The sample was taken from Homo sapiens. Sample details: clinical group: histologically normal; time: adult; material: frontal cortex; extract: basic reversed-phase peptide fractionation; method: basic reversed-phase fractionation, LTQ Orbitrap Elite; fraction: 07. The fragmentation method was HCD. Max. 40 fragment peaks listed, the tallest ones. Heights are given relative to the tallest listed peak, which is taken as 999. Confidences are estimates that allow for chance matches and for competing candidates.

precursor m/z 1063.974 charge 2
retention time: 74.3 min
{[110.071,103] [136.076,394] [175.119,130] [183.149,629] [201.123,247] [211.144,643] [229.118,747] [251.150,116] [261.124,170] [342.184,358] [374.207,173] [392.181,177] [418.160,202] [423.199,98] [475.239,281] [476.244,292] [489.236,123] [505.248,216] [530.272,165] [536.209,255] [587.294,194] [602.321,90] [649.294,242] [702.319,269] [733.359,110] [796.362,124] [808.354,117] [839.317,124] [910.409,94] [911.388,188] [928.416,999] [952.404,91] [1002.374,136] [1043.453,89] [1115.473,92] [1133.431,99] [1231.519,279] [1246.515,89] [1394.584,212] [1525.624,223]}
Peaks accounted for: 110.071 (imm. H); 136.076 (imm. Y); 183.149 (int PI-CO); 201.123 (a2+); 211.144 (int PI); 229.118 (b2+); 251.150 (int HI); 261.124 (int YP); 342.184 (int PIM); 374.207 (int YPI); 392.181 (b3+); 423.199 (int N(deam)GHI); 489.236 (b4+); 505.248 (int YPIM); 530.272 (y4+); 536.209 (int PEN(deam)GH); 587.294 (y5+); 602.321 (b5+); 649.294 (int PEN(deam)GHI); 702.319 (y6+); 733.359 (b6+); 910.409 (y8-H2O+); 911.388 (y8-NH3+); 928.416 (y8+); 1231.519 (y11+); 1394.584 (y12+); 1525.624 (y13+)
Proposed sequence: VEYPIMYSTDPEN(deam)GHIFN (very high)
Mods: deamidation on N13
Share of listed intensity explained: 80%
Protein: Glutathione S-transferase 3, mitochondrial (MGST3, O14880)
Residues: 38-55
Measured neutral mass: 2125.933 Da
Residues the ladder does not order: V1-E2, S8-D10, P11-E12, H15-N18